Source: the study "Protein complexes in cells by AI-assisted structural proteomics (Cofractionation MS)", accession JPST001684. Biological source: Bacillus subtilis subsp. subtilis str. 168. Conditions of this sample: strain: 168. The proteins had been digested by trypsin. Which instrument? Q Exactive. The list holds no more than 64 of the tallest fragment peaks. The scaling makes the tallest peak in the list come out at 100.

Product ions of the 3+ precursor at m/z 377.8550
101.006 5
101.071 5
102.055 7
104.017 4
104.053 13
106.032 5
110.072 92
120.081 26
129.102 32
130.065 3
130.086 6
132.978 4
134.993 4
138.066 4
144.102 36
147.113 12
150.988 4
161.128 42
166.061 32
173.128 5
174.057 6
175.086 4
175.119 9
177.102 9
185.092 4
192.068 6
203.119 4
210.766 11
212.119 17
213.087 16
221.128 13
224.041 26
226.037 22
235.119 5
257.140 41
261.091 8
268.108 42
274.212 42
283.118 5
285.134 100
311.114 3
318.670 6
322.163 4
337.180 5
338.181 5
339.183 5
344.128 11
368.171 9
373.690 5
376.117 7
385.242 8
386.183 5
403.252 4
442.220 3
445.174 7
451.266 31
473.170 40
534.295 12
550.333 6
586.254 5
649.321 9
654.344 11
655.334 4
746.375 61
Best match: TFHPDME[Methyl]IK
Confidence: 0.35
Next best: TFHPDMEIK[Methyl], probability 0.10
Precursor neutral mass: 1130.543 Da
Matched peaks for the leading candidate:
101.006 5 ?
101.071 5 ?
102.055 7 ?
104.017 4 ?
104.053 13 M immonium
106.032 5 ?
110.072 92 H immonium
120.081 26 F immonium
129.102 32 y1-H2O
130.065 3 ?
130.086 6 y1-NH3
132.978 4 ?
134.993 4 ?
138.066 4 ?
144.102 36 ?
147.113 12 y1
150.988 4 ?
161.128 42 ?
166.061 32 ?
173.128 5 ?
174.057 6 ?
175.086 4 ?
175.119 9 ?
177.102 9 ?
185.092 4 ?
192.068 6 ?
203.119 4 ?
210.766 11 ?
212.119 17 ?
213.087 16 ?
221.128 13 a2
224.041 26 ?
226.037 22 ?
235.119 5 ?
257.140 41 ?
261.091 8 ?
268.108 42 ?
274.212 42 ?
283.118 5 ?
285.134 100 ?
311.114 3 ?
318.670 6 ?
322.163 4 ?
337.180 5 ?
338.181 5 ?
339.183 5 ?
344.128 11 PDM internal
368.171 9 b3-H2O
373.690 5 y6 2+
376.117 7 ?
385.242 8 y3-H2O
386.183 5 b3
403.252 4 y3
442.220 3 y7 2+
445.174 7 ?
451.266 31 ?
473.170 40 ?
534.295 12 y4
550.333 6 ?
586.254 5 ?
649.321 9 y5
654.344 11 ?
655.334 4 ?
746.375 61 y6